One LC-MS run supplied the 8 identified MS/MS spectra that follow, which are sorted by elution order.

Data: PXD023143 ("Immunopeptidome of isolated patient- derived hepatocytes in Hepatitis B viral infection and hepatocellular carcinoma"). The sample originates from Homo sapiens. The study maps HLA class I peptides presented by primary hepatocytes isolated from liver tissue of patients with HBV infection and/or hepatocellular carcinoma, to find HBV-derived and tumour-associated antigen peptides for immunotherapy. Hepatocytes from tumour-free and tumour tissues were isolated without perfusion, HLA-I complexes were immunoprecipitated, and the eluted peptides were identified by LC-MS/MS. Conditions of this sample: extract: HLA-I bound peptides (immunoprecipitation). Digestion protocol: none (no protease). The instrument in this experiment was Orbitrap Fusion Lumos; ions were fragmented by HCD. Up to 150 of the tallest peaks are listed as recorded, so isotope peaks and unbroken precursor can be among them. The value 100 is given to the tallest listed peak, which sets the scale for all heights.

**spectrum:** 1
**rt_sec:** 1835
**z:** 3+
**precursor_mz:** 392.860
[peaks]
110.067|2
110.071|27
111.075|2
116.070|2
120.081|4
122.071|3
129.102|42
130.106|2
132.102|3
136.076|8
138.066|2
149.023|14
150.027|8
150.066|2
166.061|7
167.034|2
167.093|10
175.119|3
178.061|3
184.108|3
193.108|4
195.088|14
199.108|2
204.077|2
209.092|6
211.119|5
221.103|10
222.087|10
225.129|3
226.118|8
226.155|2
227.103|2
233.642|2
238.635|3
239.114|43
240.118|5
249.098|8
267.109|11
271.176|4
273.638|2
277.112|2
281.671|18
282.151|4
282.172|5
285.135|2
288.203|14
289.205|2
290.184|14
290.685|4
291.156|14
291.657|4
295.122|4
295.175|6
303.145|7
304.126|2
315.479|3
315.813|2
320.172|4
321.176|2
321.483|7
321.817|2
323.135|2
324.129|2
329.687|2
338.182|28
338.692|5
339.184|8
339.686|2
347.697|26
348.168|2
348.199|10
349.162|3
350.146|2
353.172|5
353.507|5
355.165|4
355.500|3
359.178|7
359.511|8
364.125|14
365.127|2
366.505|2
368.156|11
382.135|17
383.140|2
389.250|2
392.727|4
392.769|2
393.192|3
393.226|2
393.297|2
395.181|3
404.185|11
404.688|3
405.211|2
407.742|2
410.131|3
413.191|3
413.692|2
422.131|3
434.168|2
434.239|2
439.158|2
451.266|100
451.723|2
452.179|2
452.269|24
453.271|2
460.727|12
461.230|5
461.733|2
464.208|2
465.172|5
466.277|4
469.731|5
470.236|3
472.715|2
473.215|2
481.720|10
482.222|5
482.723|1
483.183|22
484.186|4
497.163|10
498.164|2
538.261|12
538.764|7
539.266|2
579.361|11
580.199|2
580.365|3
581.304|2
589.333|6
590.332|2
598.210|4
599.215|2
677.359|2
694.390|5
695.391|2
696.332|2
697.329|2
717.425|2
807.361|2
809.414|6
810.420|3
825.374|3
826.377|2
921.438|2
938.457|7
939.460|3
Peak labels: 132.102 [y1+ +L], 288.203 [y2+ +R], 451.266 [y3+ +Y], 579.361 [y4+ +K], 290.184 [y4++], 694.390 [y5+ +D], 347.697 [y5++], 809.414 [y6+ +D], 405.211 [y6++], 938.457 [y7+ +E], 469.731 [y7++], 538.261 [y8++ +H], 359.178 [y8+++], 239.114 [b2+ +TH], 368.156 [b3+ +E], 483.183 [b4+ +D], 598.210 [b5+ +D], 271.176 [y2-NH3+], 434.239 [y3-NH3+], 281.671 [y4-NH3++], 677.359 [y5-NH3+], 338.692 [y5-H2O++], 921.438 [y7-NH3+], 460.727 [y7-H2O++], 221.103 [b2-H2O+], 350.146 [b3-H2O+], 465.172 [b4-H2O+], 580.199 [b5-H2O+], 211.119 [a2+], 249.098 [int. HE-H2O], 267.109 [int. HE], 320.172 [int. YR], 364.125 [int. HED-H2O], 382.135 [int. HED], 497.163 [int. HEDD], 110.071 [H immonium], 136.076 [Y immonium], 111.075 [H immonium M+1], 240.118 [b2+ M+1], 282.172 [y4-NH3++ M+1], 289.205 [y2+ M+1], 290.685 [y4++ M+1], 348.199 [y5++ M+1], 359.511 [y8+++ M+1], 365.127 [int. HED-H2O M+1], 383.140 [int. HED M+1], 452.269 [y3+ M+1], 453.271 [y3+ M+2], 461.230 [y7-H2O++ M+1], 461.733 [y7-H2O++ M+2], 470.236 [y7++ M+1], 484.186 [b4+ M+1], 498.164 [int. HEDD M+1], 538.764 [y8++ M+1], 539.266 [y8++ M+2], 580.365 [y4+ M+1], 599.215 [b5+ M+1], 695.391 [y5+ M+1], 810.420 [y6+ M+1], 939.460 [y7+ M+1]
Sequence: THEDDKYRL
Estimated confidence: very high, 99%
Matched intensity: 59% | Protein: Inosine-5'-monophosphate dehydrogenase 2 (IMPDH2, P12268) | Organism: Homo sapiens | Observed mass: 1175.558 Da

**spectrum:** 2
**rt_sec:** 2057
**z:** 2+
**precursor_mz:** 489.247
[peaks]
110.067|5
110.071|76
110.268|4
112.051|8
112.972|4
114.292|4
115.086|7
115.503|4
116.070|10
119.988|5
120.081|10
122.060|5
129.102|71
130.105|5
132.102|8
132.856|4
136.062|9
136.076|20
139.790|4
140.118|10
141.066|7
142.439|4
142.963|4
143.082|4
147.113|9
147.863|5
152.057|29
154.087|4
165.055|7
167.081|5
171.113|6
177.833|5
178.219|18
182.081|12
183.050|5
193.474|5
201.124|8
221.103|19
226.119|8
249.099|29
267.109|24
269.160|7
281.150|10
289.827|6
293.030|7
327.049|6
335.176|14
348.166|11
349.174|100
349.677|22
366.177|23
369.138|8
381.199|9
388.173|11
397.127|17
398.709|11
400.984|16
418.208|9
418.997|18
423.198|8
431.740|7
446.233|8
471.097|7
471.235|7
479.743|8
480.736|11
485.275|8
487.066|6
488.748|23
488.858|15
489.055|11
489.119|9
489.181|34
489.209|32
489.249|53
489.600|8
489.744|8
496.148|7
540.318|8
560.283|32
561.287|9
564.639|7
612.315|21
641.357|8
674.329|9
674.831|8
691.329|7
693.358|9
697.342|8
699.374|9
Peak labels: 182.081 [y1+ +Y], 281.150 [y2+ +V], 418.208 [y3+ +H], 612.315 [y5+ +PP], 267.109 [b2+ +HE], 366.177 [b3+ +V], 560.283 [b5+ +PP], 697.342 [b6+ +H], 349.174 [b6++], 398.709 [b7++ +V], 249.099 [b2-H2O+], 348.166 [b3-H2O+], 480.736 [prec-NH3++], 489.249 [prec++], 110.071 [H immonium], 136.076 [Y immonium], 349.677 [b6++ M+1], 561.287 [b5+ M+1]
Sequence: HEVPPHVY
Estimated confidence: very high, 99%
Matched intensity: 40% | Protein: Myosin-14 (MYH14, Q7Z406) | Organism: Homo sapiens | Observed mass: 976.479 Da

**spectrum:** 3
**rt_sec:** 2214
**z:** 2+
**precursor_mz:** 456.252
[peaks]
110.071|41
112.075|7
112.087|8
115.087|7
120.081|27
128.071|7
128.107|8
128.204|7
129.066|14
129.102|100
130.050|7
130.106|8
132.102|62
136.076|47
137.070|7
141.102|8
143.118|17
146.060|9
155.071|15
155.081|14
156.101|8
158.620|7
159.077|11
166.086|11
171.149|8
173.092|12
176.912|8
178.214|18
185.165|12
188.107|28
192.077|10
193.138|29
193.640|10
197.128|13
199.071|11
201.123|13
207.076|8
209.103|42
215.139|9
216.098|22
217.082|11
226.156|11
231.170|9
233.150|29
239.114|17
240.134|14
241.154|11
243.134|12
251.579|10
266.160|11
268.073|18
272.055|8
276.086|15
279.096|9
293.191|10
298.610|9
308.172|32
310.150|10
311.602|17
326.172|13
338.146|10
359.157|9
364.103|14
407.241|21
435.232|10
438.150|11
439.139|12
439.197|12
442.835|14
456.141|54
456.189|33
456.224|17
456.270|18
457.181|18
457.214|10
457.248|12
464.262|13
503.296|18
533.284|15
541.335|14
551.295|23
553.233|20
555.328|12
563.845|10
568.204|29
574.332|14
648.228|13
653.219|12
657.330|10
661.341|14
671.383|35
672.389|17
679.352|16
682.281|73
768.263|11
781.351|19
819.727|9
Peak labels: 132.102 [y1+ +L], 233.150 [y2+ +T], 209.103 [b2+ +AH], 308.172 [b3+ +V], 407.241 [b4+ +V], 464.262 [b5+ +G], 551.295 [b6+ +S], 679.352 [b7+ +Q], 215.139 [y2-H2O+], 533.284 [b6-H2O+], 661.341 [b7-H2O+], 110.071 [H immonium]
Sequence: AHVVGSQTL
Estimated confidence: very high, 99%
Matched intensity: 19% | Protein: Protein Shroom3 (SHROOM3, Q8TF72) | Organism: Homo sapiens | Observed mass: 910.489 Da

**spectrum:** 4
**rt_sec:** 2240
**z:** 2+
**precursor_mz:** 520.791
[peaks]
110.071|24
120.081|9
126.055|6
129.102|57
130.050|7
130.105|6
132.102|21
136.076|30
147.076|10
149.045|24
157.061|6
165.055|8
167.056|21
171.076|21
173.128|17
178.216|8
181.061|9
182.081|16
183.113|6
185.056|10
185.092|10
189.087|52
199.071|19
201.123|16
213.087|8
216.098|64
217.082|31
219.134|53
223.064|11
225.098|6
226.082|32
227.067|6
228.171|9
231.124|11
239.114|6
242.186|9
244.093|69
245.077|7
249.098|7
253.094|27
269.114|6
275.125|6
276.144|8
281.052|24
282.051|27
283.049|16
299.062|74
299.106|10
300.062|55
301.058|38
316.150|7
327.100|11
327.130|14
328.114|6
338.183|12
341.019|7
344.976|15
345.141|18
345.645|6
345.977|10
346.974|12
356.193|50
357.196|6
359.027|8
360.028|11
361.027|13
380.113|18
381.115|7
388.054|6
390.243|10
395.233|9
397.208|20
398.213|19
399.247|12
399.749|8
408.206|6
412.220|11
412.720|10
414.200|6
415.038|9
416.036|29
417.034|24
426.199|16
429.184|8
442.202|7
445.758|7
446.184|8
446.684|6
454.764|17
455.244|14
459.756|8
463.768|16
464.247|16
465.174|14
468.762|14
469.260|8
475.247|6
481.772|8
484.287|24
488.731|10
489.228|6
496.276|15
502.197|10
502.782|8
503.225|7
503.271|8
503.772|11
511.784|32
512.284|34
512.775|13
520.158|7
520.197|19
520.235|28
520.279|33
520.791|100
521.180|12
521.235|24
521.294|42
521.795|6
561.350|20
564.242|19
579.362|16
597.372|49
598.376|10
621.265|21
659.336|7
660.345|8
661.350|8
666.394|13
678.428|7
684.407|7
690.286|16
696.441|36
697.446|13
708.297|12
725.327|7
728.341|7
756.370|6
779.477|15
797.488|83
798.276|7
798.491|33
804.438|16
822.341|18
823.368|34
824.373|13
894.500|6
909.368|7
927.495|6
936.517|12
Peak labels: 132.102 [y1+ +L], 219.134 [y2+ +S], 356.193 [y3+ +H], 484.287 [y4+ +K], 597.372 [y5+ +L], 696.441 [y6+ +V], 797.488 [y7+ +T], 399.247 [y7++], 463.768 [y8++ +E], 244.093 [b2+ +NE], 345.141 [b3+ +T], 455.244 [b8++], 201.123 [y2-H2O+], 338.183 [y3-H2O+], 579.362 [y5-H2O+], 678.428 [y6-H2O+], 779.477 [y7-H2O+], 390.243 [y7-H2O++], 454.764 [y8-H2O++], 226.082 [b2-H2O+], 227.067 [b2-NH3+], 327.130 [b3-H2O+], 328.114 [b3-NH3+], 426.199 [b4-H2O+], 804.438 [b7-H2O+], 216.098 [a2+], 511.784 [prec-H2O++], 520.791 [prec++], 110.071 [H immonium], 357.196 [y3+ M+1], 399.749 [y7++ M+1], 512.284 [prec-H2O++ M+1], 521.294 [prec++ M+1], 521.795 [prec++ M+2], 598.376 [y5+ M+1], 697.446 [y6+ M+1], 798.491 [y7+ M+1]
Sequence: NETVLKHSL
Estimated confidence: very high, 99%
Matched intensity: 38% | Protein: Exocyst complex component 6 (EXOC6, Q8TAG9) | Organism: Homo sapiens | Observed mass: 1039.567 Da

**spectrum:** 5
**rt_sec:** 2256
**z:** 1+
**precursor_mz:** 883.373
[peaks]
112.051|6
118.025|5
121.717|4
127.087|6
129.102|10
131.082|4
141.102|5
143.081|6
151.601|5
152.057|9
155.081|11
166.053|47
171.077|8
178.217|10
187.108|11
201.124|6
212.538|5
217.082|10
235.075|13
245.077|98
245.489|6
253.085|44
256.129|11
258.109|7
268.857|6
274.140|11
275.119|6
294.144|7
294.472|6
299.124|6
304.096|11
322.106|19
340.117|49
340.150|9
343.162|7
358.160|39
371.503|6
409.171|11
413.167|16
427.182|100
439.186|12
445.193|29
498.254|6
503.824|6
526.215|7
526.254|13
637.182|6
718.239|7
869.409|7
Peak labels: 166.053 [y1+ +M[Oxidation]], 253.085 [y2+ +S], 340.117 [y3+ +S], 439.186 [y4+ +V], 526.215 [y5+ +S], 245.077 [b2+ +DE], 358.160 [b3+ +I], 445.193 [b4+ +S], 235.075 [y2-H2O+], 322.106 [y3-H2O+], 427.182 [b4-H2O+], 526.254 [b5-H2O+], 217.082 [a2+], 187.108 [int. SV], 201.124 [int. IS], 256.129 [int. SVS-H2O], 274.140 [int. SVS]
Sequence: DEISVSSM[Oxidation]
Estimated confidence: very high, 99%
Matched intensity: 69% | Protein: A-kinase anchor protein 9 (AKAP9, Q99996) | Organism: Homo sapiens | Observed mass: 882.366 Da

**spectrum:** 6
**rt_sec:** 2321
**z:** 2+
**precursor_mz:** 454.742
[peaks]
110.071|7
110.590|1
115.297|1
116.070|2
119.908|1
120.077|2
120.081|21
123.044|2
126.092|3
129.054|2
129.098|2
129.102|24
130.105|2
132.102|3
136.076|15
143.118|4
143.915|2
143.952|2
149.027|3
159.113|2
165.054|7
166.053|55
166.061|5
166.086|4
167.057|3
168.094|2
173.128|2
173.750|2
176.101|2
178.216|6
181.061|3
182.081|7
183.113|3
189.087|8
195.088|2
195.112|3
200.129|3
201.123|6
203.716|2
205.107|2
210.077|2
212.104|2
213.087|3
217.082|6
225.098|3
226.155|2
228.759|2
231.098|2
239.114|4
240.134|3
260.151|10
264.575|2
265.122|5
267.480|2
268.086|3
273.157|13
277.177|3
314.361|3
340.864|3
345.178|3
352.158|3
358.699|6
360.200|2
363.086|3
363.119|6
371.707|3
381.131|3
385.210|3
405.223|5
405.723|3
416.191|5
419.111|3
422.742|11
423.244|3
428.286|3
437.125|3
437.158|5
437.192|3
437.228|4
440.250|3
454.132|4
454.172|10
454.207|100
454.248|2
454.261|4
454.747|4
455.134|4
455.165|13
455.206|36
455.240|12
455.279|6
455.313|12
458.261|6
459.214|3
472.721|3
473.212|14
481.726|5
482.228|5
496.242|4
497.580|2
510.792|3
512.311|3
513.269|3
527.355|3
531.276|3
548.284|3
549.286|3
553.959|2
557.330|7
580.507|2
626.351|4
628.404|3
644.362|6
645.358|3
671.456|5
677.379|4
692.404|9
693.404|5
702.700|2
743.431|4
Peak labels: 166.053 [y1+ +M[Oxidation]], 265.122 [y2+ +V], 352.158 [y3+ +S], 692.404 [y6+ +KLV], 217.082 [b2+ +SE], 345.178 [b3+ +K], 458.261 [b4+ +L], 557.330 [b5+ +V], 644.362 [b6+ +S], 743.431 [b7+ +V], 201.123 [y2-CH4SO+], 628.404 [y6-CH4SO+], 440.250 [b4-H2O+], 626.351 [b6-H2O+], 189.087 [a2+], 422.742 [prec-CH4SO++], 428.286 [int. KLVS], 167.057 [y1+ M+1], 423.244 [prec-CH4SO++ M+1], 693.404 [y6+ M+1]
Sequence: SEKLVSVM[Oxidation]
Estimated confidence: very high, 99%
Matched intensity: 22% | Protein: Outer dense fiber protein 2 (ODF2, Q5BJF6) | Organism: Homo sapiens | Observed mass: 907.469 Da

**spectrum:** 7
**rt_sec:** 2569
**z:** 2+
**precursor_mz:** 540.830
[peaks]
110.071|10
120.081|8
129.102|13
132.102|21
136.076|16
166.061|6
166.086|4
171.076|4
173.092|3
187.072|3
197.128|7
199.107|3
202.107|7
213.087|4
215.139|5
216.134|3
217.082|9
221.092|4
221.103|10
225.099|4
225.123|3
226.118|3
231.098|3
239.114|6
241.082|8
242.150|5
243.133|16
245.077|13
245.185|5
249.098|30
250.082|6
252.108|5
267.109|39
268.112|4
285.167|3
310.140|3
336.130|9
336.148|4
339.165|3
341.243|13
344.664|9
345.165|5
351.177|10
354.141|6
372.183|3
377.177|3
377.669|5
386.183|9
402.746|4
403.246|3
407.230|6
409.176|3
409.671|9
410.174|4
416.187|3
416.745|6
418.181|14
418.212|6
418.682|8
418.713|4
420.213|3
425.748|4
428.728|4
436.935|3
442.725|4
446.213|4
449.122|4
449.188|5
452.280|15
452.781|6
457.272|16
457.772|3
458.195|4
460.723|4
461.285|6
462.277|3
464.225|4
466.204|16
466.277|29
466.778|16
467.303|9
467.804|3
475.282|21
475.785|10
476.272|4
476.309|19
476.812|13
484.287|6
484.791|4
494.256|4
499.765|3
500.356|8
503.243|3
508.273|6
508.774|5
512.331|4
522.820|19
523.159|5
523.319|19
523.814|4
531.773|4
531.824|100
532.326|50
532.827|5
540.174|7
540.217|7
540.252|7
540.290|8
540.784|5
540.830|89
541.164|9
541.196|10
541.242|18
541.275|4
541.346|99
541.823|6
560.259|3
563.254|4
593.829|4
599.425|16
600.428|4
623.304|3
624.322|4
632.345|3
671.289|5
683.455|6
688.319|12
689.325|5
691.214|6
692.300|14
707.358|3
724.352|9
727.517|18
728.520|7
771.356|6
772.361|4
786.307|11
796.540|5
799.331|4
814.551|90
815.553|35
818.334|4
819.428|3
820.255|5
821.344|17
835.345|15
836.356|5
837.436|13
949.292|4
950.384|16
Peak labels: 132.102 [y1+ +I], 500.356 [y4+ +RLV], 599.425 [y5+ +V], 727.517 [y6+ +K], 814.551 [y7+ +S], 476.309 [y8++ +H], 267.109 [b2+ +EH], 354.141 [b3+ +S], 425.748 [b7++], 475.282 [b8++ +V], 796.540 [y7-H2O+], 467.303 [y8-H2O++], 249.098 [b2-H2O+], 336.130 [b3-H2O+], 464.225 [b4-H2O+], 416.745 [b7-H2O++], 466.277 [b8-H2O++], 239.114 [a2+], 531.824 [prec-H2O++], 540.830 [prec++], 216.134 [int. SK], 225.099 [int. HS], 110.071 [H immonium], 268.112 [b2+ M+1], 466.778 [b8-H2O++ M+1], 467.804 [y8-H2O++ M+1], 475.785 [b8++ M+1], 476.812 [y8++ M+1], 532.326 [prec-H2O++ M+1], 532.827 [prec-H2O++ M+2], 600.428 [y5+ M+1], 728.520 [y6+ M+1], 815.553 [y7+ M+1]
Sequence: EHSKVRLVI
Estimated confidence: very high, 99%
Matched intensity: 44% | Protein: DNA repair protein RAD51 homolog 3 (RAD51C, O43502) | Organism: Homo sapiens | Observed mass: 1079.645 Da

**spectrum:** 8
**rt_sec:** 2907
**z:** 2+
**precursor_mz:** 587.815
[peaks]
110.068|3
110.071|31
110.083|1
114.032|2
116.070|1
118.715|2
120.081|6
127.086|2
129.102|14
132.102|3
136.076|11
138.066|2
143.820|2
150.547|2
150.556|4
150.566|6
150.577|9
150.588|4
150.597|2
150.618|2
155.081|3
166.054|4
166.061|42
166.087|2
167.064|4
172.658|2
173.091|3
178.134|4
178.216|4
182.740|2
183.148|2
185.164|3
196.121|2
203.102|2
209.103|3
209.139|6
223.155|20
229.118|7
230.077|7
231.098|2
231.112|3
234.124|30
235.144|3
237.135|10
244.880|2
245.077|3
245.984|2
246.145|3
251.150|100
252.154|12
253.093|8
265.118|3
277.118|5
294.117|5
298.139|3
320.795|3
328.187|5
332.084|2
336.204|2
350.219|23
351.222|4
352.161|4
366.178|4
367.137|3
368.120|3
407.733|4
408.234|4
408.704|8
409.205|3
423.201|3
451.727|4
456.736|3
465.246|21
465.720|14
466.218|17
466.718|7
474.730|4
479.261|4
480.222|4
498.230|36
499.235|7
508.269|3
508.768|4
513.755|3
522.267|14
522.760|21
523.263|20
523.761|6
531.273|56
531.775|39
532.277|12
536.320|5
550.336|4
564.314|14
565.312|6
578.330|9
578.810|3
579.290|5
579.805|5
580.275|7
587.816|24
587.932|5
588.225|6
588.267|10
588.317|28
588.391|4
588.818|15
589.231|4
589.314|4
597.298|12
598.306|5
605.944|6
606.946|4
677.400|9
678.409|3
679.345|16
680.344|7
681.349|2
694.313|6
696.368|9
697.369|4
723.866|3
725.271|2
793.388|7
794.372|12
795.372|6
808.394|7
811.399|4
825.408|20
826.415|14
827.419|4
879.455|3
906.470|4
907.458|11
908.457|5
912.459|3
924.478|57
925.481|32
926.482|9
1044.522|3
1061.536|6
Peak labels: 132.102 [y1+ +L], 246.145 [y2+ +N], 498.230 [y4+ +HD], 597.298 [y5+ +V], 696.368 [y6+ +V], 825.408 [y7+ +E], 924.478 [y8+ +V], 1061.536 [y9+ +H], 531.273 [y9++], 251.150 [b2+ +IH], 350.219 [b3+ +V], 479.261 [b4+ +E], 578.330 [b5+ +V], 677.400 [b6+ +V], 407.733 [b7++ +H], 465.246 [b8++ +D], 522.267 [b9++ +N], 229.118 [y2-NH3+], 480.222 [y4-H2O+], 580.275 [y5-NH3+], 679.345 [y6-NH3+], 906.470 [y8-H2O+], 907.458 [y8-NH3+], 522.760 [y9-NH3++], 513.755 [b9-NH3++], 223.155 [a2+], 550.336 [a5+], 578.810 [prec-H2O++], 587.816 [prec++], 209.139 [int. HV-CO], 230.077 [int. DN], 237.135 [int. HV], 253.093 [int. HD], 328.187 [int. VEV], 336.204 [int. VVH], 352.161 [int. VHD], 366.178 [int. HVE], 367.137 [int. HDN], 110.071 [H immonium], 252.154 [b2+ M+1], 351.222 [b3+ M+1], 499.235 [y4+ M+1], 523.263 [y9-NH3++ M+1], 523.761 [y9-NH3++ M+2], 531.775 [y9++ M+1], 532.277 [y9++ M+2], 598.306 [y5+ M+1], 678.409 [b6+ M+1], 680.344 [y6-NH3+ M+1], 681.349 [y6-NH3+ M+2], 697.369 [y6+ M+1], 826.415 [y7+ M+1], 827.419 [y7+ M+2], 908.457 [y8-NH3+ M+1], 925.481 [y8+ M+1], 926.482 [y8+ M+2]
Sequence: IHVEVVHDNL
Estimated confidence: very high, 99%
Matched intensity: 62% | Protein: Lysine-specific demethylase 3A (KDM3A, Q9Y4C1) | Organism: Homo sapiens | Observed mass: 1173.615 Da